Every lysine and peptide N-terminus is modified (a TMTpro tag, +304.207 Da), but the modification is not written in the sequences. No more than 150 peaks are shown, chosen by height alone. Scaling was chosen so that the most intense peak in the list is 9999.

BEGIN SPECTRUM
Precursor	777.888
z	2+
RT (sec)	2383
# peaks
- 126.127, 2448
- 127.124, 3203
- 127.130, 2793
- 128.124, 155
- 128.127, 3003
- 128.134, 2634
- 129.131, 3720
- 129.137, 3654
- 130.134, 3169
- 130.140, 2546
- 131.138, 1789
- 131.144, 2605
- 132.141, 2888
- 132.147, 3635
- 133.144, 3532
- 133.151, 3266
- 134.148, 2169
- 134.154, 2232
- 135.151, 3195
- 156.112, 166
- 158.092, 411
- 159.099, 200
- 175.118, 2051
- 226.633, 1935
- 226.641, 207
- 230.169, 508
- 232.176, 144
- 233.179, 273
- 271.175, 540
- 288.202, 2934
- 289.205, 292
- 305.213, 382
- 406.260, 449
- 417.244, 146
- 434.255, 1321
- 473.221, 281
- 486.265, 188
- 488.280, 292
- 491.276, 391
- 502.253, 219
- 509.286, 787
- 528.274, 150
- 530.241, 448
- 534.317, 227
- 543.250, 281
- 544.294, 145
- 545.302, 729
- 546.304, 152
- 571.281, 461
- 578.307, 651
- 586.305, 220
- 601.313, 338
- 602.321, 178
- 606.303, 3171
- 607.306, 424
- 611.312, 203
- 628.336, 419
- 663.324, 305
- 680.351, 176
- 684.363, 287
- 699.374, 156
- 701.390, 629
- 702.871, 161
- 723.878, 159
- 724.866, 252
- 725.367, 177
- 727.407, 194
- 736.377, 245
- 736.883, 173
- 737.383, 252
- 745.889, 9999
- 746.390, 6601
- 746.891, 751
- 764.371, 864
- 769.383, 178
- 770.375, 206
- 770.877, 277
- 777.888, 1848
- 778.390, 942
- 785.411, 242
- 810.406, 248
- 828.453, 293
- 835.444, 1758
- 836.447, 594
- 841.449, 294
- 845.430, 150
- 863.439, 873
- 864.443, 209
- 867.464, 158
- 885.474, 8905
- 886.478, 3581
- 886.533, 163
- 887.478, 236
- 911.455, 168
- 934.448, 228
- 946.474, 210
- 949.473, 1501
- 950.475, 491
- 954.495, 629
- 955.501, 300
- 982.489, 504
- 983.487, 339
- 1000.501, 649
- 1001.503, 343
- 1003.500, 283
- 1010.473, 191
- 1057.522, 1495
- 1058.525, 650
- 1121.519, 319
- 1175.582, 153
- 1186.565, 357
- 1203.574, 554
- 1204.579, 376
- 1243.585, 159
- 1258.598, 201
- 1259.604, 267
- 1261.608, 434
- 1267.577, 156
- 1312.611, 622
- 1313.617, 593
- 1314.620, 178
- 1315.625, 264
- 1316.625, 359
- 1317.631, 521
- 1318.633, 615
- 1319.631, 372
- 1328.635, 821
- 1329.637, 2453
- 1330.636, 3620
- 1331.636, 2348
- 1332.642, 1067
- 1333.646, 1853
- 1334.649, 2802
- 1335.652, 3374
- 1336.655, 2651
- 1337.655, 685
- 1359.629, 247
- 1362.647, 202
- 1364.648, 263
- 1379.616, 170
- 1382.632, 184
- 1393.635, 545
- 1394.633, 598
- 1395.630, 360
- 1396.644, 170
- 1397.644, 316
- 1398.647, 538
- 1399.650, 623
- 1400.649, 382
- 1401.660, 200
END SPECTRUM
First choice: EQQTEM(ox)EAIR (confidence 0.55)
Matched peaks:
y1: 175.118
y2: 288.202
y4: 488.280
y9: 1121.519
b1: 434.255
b8: 1267.577
y1-NH3: 158.092
y2-NH3: 271.175
y9-CH4SO: 1057.522
b6-CH4SO: 1003.500
b8-CH4SO: 1203.574
b9-H2O: 1362.647
a1: 406.260
a2: 534.317
prec-CH4SO 2+: 745.889
prec 2+: 777.888
whole tag: 305.213
tag reporter: 126.127
tag reporter: 127.124
tag reporter: 127.130
tag reporter: 128.124
tag reporter: 128.127
tag reporter: 128.134
tag reporter: 129.131
tag reporter: 129.137
tag reporter: 130.134
tag reporter: 130.140
tag reporter: 131.138
tag reporter: 131.144
tag reporter: 132.141
tag reporter: 132.147
tag reporter: 133.144
tag reporter: 133.151
tag reporter: 134.148
tag reporter: 134.154
tag reporter: 135.151
y2 M+1: 289.205
prec-CH4SO 2+ M+1: 746.390
prec-CH4SO 2+ M+2: 746.891
prec 2+ M+1: 778.390
y9-CH4SO M+1: 1058.525
b8-CH4SO M+1: 1204.579

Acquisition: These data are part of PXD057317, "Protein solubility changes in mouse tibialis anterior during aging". Sample from Mus musculus. Conditions of this sample: material: tibialis anterior muscle; fraction: 30. Proteins were subjected to digestion with trypsin. Mass spectrometer: Orbitrap Exploris 480. Fragmentation method: HCD.